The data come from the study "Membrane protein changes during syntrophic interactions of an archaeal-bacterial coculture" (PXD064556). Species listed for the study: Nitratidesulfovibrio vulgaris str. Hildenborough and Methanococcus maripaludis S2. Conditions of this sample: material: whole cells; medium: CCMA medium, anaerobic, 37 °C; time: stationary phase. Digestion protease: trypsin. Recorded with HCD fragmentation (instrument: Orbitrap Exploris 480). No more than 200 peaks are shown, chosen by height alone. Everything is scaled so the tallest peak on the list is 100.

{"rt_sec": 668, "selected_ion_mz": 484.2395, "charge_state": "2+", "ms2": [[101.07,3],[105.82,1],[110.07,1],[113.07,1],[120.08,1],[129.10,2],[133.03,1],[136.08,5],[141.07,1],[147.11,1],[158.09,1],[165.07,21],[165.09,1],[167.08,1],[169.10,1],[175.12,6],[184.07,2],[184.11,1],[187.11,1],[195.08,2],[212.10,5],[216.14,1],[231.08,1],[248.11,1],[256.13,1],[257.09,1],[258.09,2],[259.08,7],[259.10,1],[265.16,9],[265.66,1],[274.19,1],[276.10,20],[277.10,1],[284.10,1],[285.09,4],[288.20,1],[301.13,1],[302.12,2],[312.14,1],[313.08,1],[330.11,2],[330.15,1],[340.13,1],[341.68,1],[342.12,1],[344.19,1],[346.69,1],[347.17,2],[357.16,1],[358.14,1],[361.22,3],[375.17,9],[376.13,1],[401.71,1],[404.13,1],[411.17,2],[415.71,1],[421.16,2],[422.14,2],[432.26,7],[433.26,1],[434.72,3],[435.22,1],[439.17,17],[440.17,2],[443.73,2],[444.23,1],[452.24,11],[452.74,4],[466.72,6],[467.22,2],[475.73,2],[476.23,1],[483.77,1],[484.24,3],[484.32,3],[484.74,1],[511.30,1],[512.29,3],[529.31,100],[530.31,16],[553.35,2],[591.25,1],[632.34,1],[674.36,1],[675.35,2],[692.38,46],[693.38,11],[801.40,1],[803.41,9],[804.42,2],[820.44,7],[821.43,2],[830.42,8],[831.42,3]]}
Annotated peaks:
101.07  imm Q
136.08  imm Y
158.09  y1-NH3
169.10  int(PA)
175.12  y1
187.11  int(SV)
212.10  b2-CH4SO
248.11  a2
256.13  int(PAS)
258.09  b2-H2O
259.08  b2-NH3
265.16  y5^2
265.66  y5^2 iso1
274.19  y2
276.10  b2
277.10  b2 iso1
344.19  y3-NH3
346.69  y6^2
361.22  y3
375.17  b3-CH4SO
401.71  y7-H2O^2
411.17  a3
421.16  b3-H2O
422.14  b3-NH3
432.26  y4
433.26  y4 iso1
439.17  b3
440.17  b3 iso1
452.24  precursor-CH4SO^2
452.74  precursor-CH4SO^2 iso1
475.73  precursor-NH3^2
476.23  precursor-NH3^2 iso1
484.24  precursor^2
484.74  precursor^2 iso1
511.30  y5-H2O
512.29  y5-NH3
529.31  y5
530.31  y5 iso1
674.36  y6-H2O
675.35  y6-NH3
692.38  y6
693.38  y6 iso1
803.41  y7-NH3
804.42  y7-NH3 iso1
820.44  y7
821.43  y7 iso1
Candidate sequences:
  M(+15.99)QYPASVR (confident, 99%)
Molecular formula: C41H66N12O13S
Theoretical neutral mass: 966.4593 Da
Precursor mass error: +5.3 ppm
Intensity explained: 78%
Stretches of unproven order: none